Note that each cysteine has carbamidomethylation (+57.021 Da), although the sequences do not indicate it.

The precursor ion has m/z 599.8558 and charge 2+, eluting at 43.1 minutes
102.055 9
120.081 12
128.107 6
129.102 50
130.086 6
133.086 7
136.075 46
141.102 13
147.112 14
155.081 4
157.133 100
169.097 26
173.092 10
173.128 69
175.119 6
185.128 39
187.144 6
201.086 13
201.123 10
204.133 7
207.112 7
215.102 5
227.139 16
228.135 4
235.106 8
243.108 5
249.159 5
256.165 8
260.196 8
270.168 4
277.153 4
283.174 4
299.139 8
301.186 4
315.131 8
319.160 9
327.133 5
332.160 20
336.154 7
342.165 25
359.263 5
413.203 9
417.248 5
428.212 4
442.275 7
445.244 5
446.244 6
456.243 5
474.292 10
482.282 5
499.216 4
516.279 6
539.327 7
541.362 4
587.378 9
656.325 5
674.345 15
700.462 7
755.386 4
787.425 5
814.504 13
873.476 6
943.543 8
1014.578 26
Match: AIAENLLDVIK, probability 0.99
Precursor error: +0.1 ppm; Matched intensity: 41%; Cleavages seen: 9 of 10; Taxon: Homo sapiens; Observed mass: 1197.697 Da; Residues the ladder does not order: A1-I2
Peak labels: 147.112 y1, 260.196 y2, 359.263 y3, 474.292 y4, 587.378 y5, 700.462 y6, 814.504 y7, 943.543 y8, 1014.578 y9, 185.128 b2, 256.165 b3, 129.102 y1-H2O, 130.086 y1-NH3, 157.133 a2, 315.131 int. AEN, 428.212 int. IAEN, 456.243 int. NLLD, 102.055 Imm-E

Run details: The sample was obtained from Homo sapiens. Sample details: run type: fraction series; strain: HCCLM3; material: cells; health: hepatocellular carcinoma; method: Q Exactive, data-dependent LC-MS/MS. MS/MS fragmentation: HCD.